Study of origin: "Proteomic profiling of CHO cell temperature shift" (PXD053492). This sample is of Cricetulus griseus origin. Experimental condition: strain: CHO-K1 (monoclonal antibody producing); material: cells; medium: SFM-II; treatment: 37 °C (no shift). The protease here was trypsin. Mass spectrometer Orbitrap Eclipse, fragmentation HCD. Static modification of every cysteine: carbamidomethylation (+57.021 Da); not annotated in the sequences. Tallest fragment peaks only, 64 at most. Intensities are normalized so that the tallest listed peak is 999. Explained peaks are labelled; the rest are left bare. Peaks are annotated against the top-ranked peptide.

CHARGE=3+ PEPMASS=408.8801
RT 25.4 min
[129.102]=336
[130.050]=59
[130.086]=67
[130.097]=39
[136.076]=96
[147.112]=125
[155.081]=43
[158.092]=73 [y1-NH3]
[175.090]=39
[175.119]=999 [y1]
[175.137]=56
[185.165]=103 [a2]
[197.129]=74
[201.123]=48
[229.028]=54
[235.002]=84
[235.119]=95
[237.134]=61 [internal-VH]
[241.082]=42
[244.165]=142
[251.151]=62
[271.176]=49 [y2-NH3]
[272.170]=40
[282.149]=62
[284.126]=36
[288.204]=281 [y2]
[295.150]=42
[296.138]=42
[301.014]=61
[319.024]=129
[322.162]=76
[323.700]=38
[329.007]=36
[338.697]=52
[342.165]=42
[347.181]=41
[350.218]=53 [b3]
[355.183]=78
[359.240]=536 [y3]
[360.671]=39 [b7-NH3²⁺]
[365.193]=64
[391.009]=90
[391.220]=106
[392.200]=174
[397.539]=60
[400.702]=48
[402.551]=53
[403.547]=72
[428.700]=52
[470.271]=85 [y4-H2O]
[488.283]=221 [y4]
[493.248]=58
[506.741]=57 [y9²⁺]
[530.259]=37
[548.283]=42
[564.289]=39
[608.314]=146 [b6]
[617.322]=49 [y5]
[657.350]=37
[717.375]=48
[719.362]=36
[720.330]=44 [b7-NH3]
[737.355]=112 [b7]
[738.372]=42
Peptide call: LVHSGNEEALR (confidence 99%)
Modifications: none | Formula: C51H85N17O18 | Error: -6.0 ppm | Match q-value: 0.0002 | From protein: Carnitine O-palmitoyltransferase 2, mitochondrial (Cpt2, G3GTN3)